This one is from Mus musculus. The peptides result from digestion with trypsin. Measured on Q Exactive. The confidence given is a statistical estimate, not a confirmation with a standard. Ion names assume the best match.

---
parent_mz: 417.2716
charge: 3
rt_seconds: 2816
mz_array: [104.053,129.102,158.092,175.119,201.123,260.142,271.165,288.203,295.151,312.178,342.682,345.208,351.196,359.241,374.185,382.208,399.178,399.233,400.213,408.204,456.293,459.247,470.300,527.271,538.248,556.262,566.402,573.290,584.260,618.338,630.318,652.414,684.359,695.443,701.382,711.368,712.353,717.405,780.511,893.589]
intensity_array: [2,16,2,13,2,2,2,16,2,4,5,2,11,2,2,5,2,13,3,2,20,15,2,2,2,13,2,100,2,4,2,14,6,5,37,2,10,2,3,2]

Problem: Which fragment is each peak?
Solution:
y1-NH3: 158.092
y1: 175.119
a2: 201.123
y3: 359.241
y4: 456.293
b4: 470.300
y6: 652.414
b6: 695.443
y7: 780.511
y8: 893.589

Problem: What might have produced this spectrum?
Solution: VEKLKPVPIAR
Estimated confidence: 0.99

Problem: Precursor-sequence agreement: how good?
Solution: From the calculated m/z, 417.2712, an error of +0.9 ppm follows.

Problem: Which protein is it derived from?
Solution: Macrophage-capping protein (Capg, P24452), residues 26 to 36.

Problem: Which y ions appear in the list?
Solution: y1, y3, y4, y6, y7 and y8.